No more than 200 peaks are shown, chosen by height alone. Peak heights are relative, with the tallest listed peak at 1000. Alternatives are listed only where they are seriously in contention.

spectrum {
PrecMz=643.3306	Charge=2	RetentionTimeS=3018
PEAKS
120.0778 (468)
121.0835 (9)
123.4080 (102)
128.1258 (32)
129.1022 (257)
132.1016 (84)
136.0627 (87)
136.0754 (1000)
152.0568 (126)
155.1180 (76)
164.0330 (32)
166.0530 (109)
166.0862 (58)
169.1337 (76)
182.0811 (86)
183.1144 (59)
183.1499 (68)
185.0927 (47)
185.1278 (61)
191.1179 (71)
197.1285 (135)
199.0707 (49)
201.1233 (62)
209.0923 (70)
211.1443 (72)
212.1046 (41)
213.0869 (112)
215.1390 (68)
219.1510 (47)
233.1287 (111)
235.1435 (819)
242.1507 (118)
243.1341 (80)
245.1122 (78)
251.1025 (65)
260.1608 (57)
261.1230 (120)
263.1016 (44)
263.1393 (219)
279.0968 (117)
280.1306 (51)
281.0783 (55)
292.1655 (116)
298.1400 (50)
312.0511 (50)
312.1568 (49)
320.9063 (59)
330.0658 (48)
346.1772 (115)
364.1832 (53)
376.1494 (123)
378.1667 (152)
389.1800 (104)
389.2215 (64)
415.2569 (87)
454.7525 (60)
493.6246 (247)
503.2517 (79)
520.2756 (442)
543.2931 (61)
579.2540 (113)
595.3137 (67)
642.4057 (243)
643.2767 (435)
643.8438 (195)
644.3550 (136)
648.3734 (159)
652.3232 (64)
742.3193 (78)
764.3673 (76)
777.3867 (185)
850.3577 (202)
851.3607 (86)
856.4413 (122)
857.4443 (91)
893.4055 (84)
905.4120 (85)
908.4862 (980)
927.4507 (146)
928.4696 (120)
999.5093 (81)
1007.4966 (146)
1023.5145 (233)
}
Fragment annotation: 132.1016 [y1 +L], 260.1608 [y2 +Q], 520.2756 [y4 +PY], 648.3734 [y5 +K], 908.4862 [y7 +PY], 454.7525 [y7^2+], 1023.5145 [y8 +D], 263.1393 [b2 +VY], 378.1667 [b3 +D], 242.1507 [y2-H2O], 243.1341 [y2-NH3], 503.2517 [y4-NH3], 235.1435 [a2], 185.0927 [int DP-CO], 213.0869 [int DP], 233.1287 [int PY-CO], 251.1025 [int YD-CO], 261.1230 [int PY], 279.0968 [int YD], 292.1655 [int YK], 376.1494 [int YDP], 389.1800 [int PYQ], 389.2215 [int PYK], 136.0754 [imm Y]
Hits:
- VYDPYKPYQL [99%]
Mods: none; Cleavages seen: 6 of 9; Protein: Conserved oligomeric Golgi complex subunit 7 (COG7, P83436); Location: 351-360; Neutral mass: 1284.647 Da

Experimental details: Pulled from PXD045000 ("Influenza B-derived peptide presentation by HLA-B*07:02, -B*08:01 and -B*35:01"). Sample: Homo sapiens. Experimental condition: strain: C1R.B*35:01; material: B-lymphoblastoid cells; genotype: transfected with HLA-B*35:01; treatment: uninfected; extract: HLA class I peptides immunopurified with W6/32 antibody; fraction: pool 1. The spectra come from peptides that were not subjected to protease digestion. Recorded on Q Exactive.